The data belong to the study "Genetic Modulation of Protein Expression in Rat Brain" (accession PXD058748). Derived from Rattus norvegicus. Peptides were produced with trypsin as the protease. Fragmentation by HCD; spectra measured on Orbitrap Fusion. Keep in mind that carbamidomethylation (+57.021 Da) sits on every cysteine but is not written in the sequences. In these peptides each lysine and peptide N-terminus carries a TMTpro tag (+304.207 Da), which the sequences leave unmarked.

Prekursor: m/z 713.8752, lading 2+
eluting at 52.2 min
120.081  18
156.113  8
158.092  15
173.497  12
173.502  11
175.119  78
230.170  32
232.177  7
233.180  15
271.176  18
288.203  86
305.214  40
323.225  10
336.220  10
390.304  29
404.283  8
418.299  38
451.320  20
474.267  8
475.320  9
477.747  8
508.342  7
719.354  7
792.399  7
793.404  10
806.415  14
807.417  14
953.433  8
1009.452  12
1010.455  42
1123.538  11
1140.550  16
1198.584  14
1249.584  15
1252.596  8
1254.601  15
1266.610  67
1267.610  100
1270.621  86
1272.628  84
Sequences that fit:
1. IGCGNFGELR (confident, 99%)
Molecular formula: C55[13C]7H100N16[15N]2O18S
Calculated mass: 1425.7359 Da
Bond coverage: 7 of 9
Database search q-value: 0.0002
Fragment assignments:
ion	m/z
y1	175.119
y2	288.203
y4	474.267
y7	792.399
y9	1009.452
b1	418.299
b2	475.320
b5	806.415
y1-NH3	158.092
y2-NH3	271.176
a1	390.304
immonium F	120.081
tag ion	305.214